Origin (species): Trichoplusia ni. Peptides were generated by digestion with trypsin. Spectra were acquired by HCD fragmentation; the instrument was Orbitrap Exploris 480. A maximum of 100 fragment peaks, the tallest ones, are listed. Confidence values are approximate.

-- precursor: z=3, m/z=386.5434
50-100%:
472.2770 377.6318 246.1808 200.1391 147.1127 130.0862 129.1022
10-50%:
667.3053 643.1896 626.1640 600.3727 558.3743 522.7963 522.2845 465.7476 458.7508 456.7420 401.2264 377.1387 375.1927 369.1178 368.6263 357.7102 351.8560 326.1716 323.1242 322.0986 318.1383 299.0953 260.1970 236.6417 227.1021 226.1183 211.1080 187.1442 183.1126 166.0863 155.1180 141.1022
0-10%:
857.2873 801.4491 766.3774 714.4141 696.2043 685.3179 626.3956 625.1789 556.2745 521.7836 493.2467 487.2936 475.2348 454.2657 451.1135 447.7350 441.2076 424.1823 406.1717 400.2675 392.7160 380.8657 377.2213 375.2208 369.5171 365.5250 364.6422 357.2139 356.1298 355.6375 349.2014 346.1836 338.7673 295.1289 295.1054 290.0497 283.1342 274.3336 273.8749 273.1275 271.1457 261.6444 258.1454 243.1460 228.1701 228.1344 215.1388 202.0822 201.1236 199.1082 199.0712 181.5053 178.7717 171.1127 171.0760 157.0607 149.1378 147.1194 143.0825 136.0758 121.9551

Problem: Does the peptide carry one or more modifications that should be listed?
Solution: Negative.

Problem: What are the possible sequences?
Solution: {"NIESNKPEVK": 0.99}

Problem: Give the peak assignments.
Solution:
129.1022  y1-H2O
130.0862  y1-NH3
147.1127  y1
199.1082  internal PE-CO
200.1391  a2
202.0822  internal SN
211.1080  b2-NH3
227.1021  internal PE
228.1344  b2
228.1701  y2-H2O
236.6417  y4²⁺
243.1460  internal NK
246.1808  y2
326.1716  internal PEV
349.2014  y6-NH3²⁺
357.2139  y3-H2O
357.7102  y6²⁺
375.2208  y3
380.8657  parent-NH3³⁺
392.7160  y7-NH3²⁺
401.2264  y7²⁺
454.2657  y4-H2O
456.7420  y8-H2O²⁺
465.7476  y8²⁺
472.2770  y4
522.2845  y9²⁺
600.3727  y5
714.4141  y6
766.3774  b7-NH3
801.4491  y7

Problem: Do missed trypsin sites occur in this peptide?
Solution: None present.

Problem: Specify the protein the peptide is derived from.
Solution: Histone-lysine N-methyltransferase 2C-like (LOC113500809, A0A7E5W9Z4), residues 1847 to 1856.